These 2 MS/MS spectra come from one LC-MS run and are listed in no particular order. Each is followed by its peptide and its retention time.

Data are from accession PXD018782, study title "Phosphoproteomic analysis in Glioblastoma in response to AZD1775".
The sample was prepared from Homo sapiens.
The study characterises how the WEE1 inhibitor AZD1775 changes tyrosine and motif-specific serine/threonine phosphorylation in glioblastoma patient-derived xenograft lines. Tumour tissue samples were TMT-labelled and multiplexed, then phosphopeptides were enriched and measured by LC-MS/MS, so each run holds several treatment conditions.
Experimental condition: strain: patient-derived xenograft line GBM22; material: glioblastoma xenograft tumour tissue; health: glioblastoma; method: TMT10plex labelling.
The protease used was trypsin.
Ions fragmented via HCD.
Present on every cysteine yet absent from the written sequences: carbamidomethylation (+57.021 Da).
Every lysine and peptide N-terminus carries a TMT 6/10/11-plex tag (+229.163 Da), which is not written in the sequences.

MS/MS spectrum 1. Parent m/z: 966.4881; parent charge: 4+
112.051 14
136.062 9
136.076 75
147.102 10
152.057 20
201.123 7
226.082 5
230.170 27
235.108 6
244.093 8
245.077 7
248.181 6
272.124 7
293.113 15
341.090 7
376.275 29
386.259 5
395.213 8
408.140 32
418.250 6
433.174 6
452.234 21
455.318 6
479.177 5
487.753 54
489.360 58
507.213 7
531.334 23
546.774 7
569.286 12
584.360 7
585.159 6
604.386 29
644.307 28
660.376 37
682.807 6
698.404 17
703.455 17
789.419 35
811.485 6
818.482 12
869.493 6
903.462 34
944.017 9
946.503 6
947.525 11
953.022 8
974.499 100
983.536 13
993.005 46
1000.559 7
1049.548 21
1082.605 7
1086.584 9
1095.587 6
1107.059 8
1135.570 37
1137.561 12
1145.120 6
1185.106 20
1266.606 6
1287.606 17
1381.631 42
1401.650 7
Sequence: STLEENAYEDIVGDLPKENPY[+79.9663]EDVDLK [99%]
Annotated peaks: 376.275 y1; 489.360 y2; 604.386 y3; 703.455 y4; 818.482 y5; 947.525 y6; 1287.606 y8; 644.307 y8(2+); 1401.650 y9; 993.005 y12(2+); 1049.548 y13(2+); 1107.059 y14(2+); 1135.570 y15(2+); 1185.106 y16(2+); 418.250 b2; 531.334 b3; 660.376 b4; 789.419 b5; 903.462 b6; 974.499 b7; 1137.561 b8; 1266.606 b9; 1381.631 b10; 946.503 a7; 226.082 int EN-18; 235.108 int AY; 244.093 int EN; 245.077 int ED; 272.124 int VGD; 293.113 int YE; 341.090 int PY[+79.9663]; 408.140 int YED; 455.318 int PK; 479.177 int AYED; 584.360 int PKE; 585.159 int PY[+79.9663]ED; 698.404 int PKEN; 136.076 immonium Y; 230.170 intact tag
RT (min): 92.7

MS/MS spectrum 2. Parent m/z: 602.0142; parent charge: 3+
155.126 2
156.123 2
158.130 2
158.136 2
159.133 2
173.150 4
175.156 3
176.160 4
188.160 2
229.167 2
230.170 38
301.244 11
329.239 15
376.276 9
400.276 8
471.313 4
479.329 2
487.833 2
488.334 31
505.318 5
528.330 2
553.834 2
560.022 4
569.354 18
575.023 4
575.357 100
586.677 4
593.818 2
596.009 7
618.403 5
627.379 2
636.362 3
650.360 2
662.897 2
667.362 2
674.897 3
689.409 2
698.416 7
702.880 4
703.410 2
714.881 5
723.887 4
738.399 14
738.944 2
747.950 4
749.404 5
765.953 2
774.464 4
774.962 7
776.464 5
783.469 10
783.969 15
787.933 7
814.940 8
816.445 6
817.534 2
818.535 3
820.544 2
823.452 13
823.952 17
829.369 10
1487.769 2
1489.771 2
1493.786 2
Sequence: VAAY[+79.9663]DKLEK [99%]
Annotated peaks: 376.276 y1; 505.318 y2; 618.403 y3; 488.334 y4(2+); 667.362 y6(2+); 702.880 y7(2+); 738.399 y8(2+); 329.239 b1; 400.276 b2; 471.313 b3; 829.369 b5; 593.818 b6(2+); 650.360 b7(2+); 714.881 b8(2+); 479.329 y4-18(2+); 301.244 a1; 569.354 prec-98(3+); 596.009 prec-18(3+); 230.170 intact tag
RT (min): 51.7